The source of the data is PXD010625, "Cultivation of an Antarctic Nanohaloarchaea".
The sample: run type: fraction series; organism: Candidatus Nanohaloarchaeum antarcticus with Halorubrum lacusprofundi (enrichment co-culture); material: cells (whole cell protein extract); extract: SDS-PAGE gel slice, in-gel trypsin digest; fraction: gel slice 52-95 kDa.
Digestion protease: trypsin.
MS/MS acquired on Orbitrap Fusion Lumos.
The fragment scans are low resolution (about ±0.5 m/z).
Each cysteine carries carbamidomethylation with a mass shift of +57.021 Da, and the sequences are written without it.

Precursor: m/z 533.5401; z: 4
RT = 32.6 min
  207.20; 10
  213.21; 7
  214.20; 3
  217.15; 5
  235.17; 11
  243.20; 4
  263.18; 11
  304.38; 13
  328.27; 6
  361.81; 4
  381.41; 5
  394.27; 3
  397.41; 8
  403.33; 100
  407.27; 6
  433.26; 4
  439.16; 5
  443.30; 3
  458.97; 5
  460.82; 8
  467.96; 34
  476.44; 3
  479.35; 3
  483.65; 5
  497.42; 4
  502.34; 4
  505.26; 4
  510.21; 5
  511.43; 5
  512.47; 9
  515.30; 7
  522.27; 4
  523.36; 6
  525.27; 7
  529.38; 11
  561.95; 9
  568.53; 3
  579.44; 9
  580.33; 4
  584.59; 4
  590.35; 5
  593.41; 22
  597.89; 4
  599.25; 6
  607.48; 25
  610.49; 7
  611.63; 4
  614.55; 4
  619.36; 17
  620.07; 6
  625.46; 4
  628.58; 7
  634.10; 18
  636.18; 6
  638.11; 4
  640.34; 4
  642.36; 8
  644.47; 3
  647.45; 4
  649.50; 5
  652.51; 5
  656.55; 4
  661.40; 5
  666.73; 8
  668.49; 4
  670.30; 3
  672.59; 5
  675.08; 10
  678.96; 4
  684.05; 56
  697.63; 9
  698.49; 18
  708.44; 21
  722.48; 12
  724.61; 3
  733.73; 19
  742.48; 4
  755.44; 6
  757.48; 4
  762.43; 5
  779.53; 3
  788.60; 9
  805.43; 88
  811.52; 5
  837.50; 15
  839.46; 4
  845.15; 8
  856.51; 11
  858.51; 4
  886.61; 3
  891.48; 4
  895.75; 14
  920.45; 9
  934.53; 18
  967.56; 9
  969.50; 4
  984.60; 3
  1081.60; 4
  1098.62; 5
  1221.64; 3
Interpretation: VNQTLLKLDGDPDDPIHLK [99%]
Chemical formula: C94H155N25O31 | Monoisotopic mass: 2130.1321 Da | Precursor error: -0.4 ppm | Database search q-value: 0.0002 | Neutral mass: 2130.131 Da | Residues the ladder does not order: V1-Q3, L6-L8, D9-D11, P15-I16, H17-K19
Fragment matches: 397.41 (y3); 607.48 (y5); 304.38 (y5^2); 722.48 (y6); 837.50 (y7); 934.53 (y8); 467.96 (y8^2); 1221.64 (y11); 788.60 (y14^2); 845.15 (y15^2); 895.75 (y16^2); 443.30 (b4); 529.38 (p-H2O^4)